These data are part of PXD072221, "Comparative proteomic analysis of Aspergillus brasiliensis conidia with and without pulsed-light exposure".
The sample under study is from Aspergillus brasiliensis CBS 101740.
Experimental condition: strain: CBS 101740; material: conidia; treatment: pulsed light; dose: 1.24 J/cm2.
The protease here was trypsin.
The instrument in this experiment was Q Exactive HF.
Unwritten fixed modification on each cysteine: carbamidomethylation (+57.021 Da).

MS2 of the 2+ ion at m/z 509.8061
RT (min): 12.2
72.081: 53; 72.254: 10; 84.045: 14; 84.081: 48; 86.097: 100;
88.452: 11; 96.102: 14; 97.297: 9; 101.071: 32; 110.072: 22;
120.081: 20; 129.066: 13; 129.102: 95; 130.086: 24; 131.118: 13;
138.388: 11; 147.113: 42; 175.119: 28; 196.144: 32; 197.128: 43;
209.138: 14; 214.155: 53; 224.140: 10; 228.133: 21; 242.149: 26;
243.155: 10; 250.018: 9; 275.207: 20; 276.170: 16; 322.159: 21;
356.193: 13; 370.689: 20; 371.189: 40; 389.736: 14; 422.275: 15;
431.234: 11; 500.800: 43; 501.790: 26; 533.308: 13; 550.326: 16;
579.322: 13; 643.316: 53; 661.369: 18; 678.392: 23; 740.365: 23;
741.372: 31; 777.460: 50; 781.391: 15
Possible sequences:
- QIVQQFKK, probability 99%
Elemental formula: C47H79N13O12 | Calculated monoisotopic mass: 1017.5971 Da | Share of listed intensity explained: 60% | Observed mass: 1017.598 Da | Stretches of unproven order: Q1-I2
Assigned peaks: imm V at 72.081 | imm Q-NH3 at 84.045 | imm K-NH3 at 84.081 | imm L/I at 86.097 | a(1) at 101.071 | imm F at 120.081 | y(1)-H2O at 129.102 | y(1)-NH3 at 130.086 | y(1) at 147.113 | a(2) at 214.155 | b(2)-H2O at 224.140 | internal VQ at 228.133 | b(2) at 242.149 | y(2) at 275.207 | internal FK at 276.170 | internal VQQ at 356.193 | y(3) at 422.275 | precursor-H2O(2+) at 500.800 | y(4)-NH3 at 533.308 | b(5)-H2O at 579.322 | y(5)-NH3 at 661.369 | y(5) at 678.392 | y(6) at 777.460